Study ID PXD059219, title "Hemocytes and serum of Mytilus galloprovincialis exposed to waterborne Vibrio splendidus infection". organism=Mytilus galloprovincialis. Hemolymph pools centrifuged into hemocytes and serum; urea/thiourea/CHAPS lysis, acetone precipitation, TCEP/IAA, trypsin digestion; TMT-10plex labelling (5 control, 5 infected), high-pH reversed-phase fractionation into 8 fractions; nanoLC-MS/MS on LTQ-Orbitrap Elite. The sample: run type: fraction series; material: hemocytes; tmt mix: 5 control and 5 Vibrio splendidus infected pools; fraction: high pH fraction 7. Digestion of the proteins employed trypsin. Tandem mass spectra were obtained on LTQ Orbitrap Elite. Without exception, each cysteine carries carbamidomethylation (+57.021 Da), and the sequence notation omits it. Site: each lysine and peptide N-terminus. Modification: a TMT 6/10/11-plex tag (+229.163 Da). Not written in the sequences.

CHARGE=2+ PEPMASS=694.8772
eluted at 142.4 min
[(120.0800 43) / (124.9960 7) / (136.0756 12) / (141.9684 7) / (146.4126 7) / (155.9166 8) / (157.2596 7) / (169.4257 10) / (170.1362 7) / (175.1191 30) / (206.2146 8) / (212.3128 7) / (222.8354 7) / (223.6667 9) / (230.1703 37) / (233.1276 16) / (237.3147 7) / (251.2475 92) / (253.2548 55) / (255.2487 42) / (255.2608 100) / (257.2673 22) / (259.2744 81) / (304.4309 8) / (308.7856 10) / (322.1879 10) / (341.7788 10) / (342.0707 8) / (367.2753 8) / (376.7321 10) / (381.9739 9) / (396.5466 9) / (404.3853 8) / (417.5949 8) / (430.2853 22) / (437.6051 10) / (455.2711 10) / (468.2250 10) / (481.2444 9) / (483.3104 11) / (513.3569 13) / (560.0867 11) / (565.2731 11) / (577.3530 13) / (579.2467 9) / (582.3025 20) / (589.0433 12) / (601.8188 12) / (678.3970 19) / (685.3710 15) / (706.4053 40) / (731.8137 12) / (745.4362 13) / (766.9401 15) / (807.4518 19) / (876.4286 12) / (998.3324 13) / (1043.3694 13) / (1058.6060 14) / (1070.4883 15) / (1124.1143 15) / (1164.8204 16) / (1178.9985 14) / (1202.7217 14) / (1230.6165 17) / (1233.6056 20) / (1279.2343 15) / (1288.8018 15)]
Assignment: SLFETPYFR
P(correct): 0.99
Close rivals: -
Modifications: only the fixed ones; Chemical formula: C64[13C]4H98N13[15N]O17; Calculated monoisotopic mass: 1387.7339 Da; Error: +4.3 ppm; Explained intensity: 22%; Bond coverage: 6 of 8; Protein: Glycerol-3-phosphate dehydrogenase [NAD(+)] (MGAL_10B089656, A0A8B6H6J5); Location: 180-188; Taxon: Mytilus galloprovincialis
Fragment matches: 120.0800 [immonium F], 706.4053 [b4], 230.1703 [cleaved tag], 175.1191 [y1], 430.2853 [b2], 582.3025 [y4], 807.4518 [b5], 577.3530 [b3], 136.0756 [immonium Y], 565.2731 [y4-NH3], 468.2250 [y3-NH3], 322.1879 [y2]